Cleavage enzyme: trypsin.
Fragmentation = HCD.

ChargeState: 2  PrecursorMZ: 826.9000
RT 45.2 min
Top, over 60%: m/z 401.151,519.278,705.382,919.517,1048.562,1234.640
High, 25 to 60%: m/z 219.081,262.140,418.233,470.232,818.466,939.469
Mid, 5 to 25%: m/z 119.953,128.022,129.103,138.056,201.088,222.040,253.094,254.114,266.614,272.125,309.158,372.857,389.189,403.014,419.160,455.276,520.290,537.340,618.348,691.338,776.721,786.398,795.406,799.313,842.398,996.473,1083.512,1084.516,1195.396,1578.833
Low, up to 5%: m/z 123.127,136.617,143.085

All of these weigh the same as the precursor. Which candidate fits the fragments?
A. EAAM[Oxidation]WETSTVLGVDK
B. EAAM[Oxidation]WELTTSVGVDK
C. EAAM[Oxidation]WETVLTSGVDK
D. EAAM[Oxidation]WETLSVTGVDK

D
Matched b and y ions: 10 for A, 10 for B, 10 for C and 13 for D.

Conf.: almost certain, 99%
Interpreted peaks: 129.10 y1-H2O, 201.09 b2, 219.08 internal-AM[Oxidation], 254.11 b3-H2O, 262.14 y2, 272.13 b3, 401.15 b4-H2O, 418.23 y4, 419.16 b4, 519.28 y5, 618.35 y6, 691.34 y12²⁺, 705.38 y7, 818.47 y8, 919.52 y9, 1048.56 y10, 1234.64 y11